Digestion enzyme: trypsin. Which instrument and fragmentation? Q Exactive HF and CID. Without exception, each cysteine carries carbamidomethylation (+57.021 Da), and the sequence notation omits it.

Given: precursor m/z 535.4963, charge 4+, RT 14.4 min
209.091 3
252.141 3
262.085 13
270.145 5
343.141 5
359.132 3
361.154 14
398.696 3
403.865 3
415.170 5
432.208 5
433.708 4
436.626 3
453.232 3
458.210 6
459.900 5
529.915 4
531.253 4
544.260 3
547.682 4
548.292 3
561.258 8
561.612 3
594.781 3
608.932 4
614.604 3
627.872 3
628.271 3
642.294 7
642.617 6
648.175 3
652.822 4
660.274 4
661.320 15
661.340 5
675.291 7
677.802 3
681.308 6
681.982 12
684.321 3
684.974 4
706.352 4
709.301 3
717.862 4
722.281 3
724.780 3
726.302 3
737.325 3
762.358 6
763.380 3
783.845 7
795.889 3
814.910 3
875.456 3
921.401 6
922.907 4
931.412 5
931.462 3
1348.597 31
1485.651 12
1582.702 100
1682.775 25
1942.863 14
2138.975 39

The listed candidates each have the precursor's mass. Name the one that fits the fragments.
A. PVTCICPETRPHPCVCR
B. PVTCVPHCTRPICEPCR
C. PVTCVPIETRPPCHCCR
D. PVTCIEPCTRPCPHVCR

B. Ion types: b and y; matched: 6 for A, 13 for B, 8 for C and 6 for D.

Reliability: 99%
Assigned peaks: 1582.702 is y12 | 2138.975 is precursor | 1348.597 is y10 | 361.154 is int(VTC) | 1942.863 is y15 | 262.085 is int(TC) | 1485.651 is y11 | 561.258 is y13^3+ | 458.210 is b4 | 921.401 is y14^2+ | 681.308 is y16^3+ | 415.170 is y3-NH3 | 931.412 is y7 | 343.141 is int(VTC-H2O) | 432.208 is y3 | 614.604 is y14^3+ | 544.260 is y8^2+ | 594.781 is y9^2+